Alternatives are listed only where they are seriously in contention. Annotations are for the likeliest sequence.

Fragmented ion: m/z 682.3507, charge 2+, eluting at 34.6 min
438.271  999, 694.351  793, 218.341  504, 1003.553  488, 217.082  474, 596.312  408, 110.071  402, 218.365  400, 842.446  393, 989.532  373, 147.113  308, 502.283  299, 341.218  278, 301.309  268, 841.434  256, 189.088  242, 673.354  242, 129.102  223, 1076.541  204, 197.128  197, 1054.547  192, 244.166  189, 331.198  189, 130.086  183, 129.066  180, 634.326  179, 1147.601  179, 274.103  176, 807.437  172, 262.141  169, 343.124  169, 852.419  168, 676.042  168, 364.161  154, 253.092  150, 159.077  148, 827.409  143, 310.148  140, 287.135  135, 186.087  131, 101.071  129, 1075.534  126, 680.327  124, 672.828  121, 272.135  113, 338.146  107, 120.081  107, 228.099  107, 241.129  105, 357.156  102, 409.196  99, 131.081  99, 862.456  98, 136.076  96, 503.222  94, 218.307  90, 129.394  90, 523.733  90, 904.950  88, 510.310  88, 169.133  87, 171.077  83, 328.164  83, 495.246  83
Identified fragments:
imm. H	110.07
y1-H2O	129.10
y1-NH3	130.09
y1	147.11
a2	189.09
b2	217.08
b3	274.10
y3	331.20
b4-H2O	343.12
internal PHE	364.16
y9++	502.28
y6	694.35
y7	807.44
y9	1003.55
y11	1147.60
Likeliest peptide: SEGSPVLPHEPSK [fairly confident, 90%]
Modified residues: none; Theoretical neutral mass: 1362.6779 Da; Mass error: +6.5 ppm; Bond coverage: 7 of 12; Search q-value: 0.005; Species: Mus musculus; Measured neutral mass: 1362.687 Da; Order not shown by the fragments: S1-E2, P5-V6, P8-E10, P11-S12

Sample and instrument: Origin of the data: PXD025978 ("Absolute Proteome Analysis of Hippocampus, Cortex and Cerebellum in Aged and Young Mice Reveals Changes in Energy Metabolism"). Sample species: Mus musculus. Experimental condition: strain: C57BL/10J; extract: SDS lysate, MED FASP LysC and trypsin digest. Digestion: trypsin. Mass spectrometer: Q Exactive HF. Fragmentation method: HCD.